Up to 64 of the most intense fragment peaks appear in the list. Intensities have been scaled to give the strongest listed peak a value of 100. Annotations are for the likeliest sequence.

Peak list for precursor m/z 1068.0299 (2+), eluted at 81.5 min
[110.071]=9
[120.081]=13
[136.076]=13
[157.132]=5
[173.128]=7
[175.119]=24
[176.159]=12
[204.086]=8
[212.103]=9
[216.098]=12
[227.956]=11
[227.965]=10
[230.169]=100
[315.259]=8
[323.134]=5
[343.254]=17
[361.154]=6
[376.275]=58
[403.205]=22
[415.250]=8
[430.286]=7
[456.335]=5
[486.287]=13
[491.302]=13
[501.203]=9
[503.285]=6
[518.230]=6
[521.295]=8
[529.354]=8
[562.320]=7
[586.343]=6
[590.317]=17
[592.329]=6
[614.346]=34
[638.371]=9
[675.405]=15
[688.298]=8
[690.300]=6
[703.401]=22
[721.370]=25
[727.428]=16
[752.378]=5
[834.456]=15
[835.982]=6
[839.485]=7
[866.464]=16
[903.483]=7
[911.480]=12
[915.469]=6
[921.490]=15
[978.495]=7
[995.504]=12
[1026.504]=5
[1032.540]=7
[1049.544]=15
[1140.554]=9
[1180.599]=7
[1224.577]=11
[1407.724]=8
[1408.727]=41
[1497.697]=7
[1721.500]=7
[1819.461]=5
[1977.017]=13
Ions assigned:
376.275  y1+
491.302  y2+
638.371  y3+
911.480  y5+
1026.504  y6+
1140.554  y7+
343.254  b1+
503.285  b2+
590.317  b3+
703.401  b4+
866.464  b5+
995.504  b6+
1224.577  b8+
1497.697  b10+
315.259  a1+
562.320  a3+
675.405  a4+
361.154  internal C[Carbamidomethyl]SL
120.081  F immonium
136.076  Y immonium
230.169  cleaved tag
First choice: [TMT6plex]-LC[Carbamidomethyl]SLYENDC[Carbamidomethyl]IFDK[TMT6plex] (high, 99%)
Formula: C88[13C]8H149N19[15N]2O29S2 | Error: -1.3 ppm | Bonds covered: 11 of 12 | Residues the ladder does not order: C9-I10

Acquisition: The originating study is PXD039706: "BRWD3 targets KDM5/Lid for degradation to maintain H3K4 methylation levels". Species sampled: Drosophila melanogaster. Proteins were cut into peptides with trypsin. MS/MS on Orbitrap Fusion, fragmentation by HCD.